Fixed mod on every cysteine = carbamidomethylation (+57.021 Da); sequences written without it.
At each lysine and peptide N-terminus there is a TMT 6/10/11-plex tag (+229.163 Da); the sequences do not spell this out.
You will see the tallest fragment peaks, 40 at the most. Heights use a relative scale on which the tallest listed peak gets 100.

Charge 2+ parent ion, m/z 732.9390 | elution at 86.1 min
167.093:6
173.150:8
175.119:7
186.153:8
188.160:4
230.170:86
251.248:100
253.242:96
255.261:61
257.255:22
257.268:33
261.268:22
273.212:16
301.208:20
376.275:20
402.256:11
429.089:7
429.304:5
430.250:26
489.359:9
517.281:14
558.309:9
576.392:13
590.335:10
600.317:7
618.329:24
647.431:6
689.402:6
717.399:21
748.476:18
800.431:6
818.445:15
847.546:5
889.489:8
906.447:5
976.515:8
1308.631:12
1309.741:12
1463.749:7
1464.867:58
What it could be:
1. AESTVTASLK 0.99
Formula: C58[13C]8H115N13[15N]2O21
Calculated mass: 1463.8601 Da
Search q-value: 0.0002
Protein match: Apolipoprotein Bb, tandem duplicate 2 (A0A3Q2C8H7)
Location: 1097-1106
Taxon: Cyprinodon variegatus
Stretches of unproven order: none
Peak assignments: cleaved tag at 230.170, a(1) at 273.212, b(1) at 301.208, y(1) at 376.275, a(2) at 402.256, b(2) at 430.250, y(2) at 489.359, b(3) at 517.281, y(3) at 576.392, a(4) at 590.335, b(4)-H2O at 600.317, b(4) at 618.329, y(4) at 647.431, a(5) at 689.402, b(5) at 717.399, y(5) at 748.476, b(6)-H2O at 800.431, b(6) at 818.445, y(6) at 847.546, b(7) at 889.489, b(8) at 976.515, precursor at 1464.867

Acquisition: Organism(s): Cyprinodon variegatus. Sample conditions: run type: fraction series; material: liver; sex: male; TMT mix: 5 ethinyl estradiol 100 ng/L pools and 5 solvent control (DMSO) pools; time: 7 days exposure. The protein sample was treated with trypsin for digestion. MS/MS acquired on LTQ Orbitrap Elite.